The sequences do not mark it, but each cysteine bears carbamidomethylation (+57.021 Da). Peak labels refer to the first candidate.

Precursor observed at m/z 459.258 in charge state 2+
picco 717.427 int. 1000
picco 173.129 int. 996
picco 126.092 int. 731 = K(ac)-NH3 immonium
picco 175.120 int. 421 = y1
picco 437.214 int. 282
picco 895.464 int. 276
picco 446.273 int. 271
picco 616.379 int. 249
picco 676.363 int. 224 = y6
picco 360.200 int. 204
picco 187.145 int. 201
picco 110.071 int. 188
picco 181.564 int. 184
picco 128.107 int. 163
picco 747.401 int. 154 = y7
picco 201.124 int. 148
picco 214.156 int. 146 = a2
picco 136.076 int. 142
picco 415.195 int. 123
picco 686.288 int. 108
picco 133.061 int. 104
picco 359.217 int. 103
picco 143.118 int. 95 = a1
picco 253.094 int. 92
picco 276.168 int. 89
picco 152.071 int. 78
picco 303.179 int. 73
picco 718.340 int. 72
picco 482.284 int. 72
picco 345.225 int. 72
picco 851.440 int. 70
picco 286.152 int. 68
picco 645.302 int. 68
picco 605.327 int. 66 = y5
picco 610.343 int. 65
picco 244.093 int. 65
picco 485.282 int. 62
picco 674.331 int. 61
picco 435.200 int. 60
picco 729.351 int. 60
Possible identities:
1. K[+42.0106]AATELSR [0.90]
Elemental formula: C38H68N12O14
Matched intensity: 24%
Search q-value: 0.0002
Protein: Anaphase-promoting complex subunit CDC23 (CDC23, P16522)
Location: 19-26
Taxon: Saccharomyces cerevisiae
Stretches of unproven order: T4-S7

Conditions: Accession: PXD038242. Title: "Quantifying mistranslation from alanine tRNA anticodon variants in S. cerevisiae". Derived from Saccharomyces cerevisiae. Conditions of this sample: material: cells; medium: medium lacking leucine and uracil. Protein cleavage by trypsin. For these measurements the instrument was Orbitrap Eclipse and fragmentation was done by HCD.